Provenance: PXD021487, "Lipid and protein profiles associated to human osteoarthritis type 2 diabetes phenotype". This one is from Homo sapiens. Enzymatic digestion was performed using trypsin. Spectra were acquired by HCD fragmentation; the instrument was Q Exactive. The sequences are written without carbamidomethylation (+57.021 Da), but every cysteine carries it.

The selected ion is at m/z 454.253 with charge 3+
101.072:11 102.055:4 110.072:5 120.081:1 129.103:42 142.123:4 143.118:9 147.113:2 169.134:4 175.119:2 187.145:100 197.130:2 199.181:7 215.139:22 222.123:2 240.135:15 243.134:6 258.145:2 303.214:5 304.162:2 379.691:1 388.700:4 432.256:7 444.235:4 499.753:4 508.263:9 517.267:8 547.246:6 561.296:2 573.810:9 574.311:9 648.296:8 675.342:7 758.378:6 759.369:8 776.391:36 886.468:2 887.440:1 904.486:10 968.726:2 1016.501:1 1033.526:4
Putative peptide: TLIEKTNEERK, 99%
Modifications: none; Theoretical neutral mass: 1359.7358 Da; Matched intensity: 83%; Bonds covered: 9 of 10; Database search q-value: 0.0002; Protein match: Clusterin (CLU, P10909); Residues: 58-68; Measured neutral mass: 1359.737 Da; Order not shown by the fragments: T1-L2
Peak labels:
102.06	imm. E
129.10	y1-H2O
147.11	y1
187.15	a2
197.13	b2-H2O
215.14	b2
240.14	int EK-H2O
243.13	int IE
258.15	int EK
303.21	y2
379.69	y6-H2O++
388.70	y6++
432.26	y3
444.24	y7-NH3++
508.26	y8-H2O++
517.27	y8++
561.30	y4
573.81	y9++
574.31	y9++ 13C
675.34	y5
758.38	y6-H2O
759.37	y6-NH3
776.39	y6
886.47	y7-H2O
904.49	y7
1016.50	y8-NH3
1033.53	y8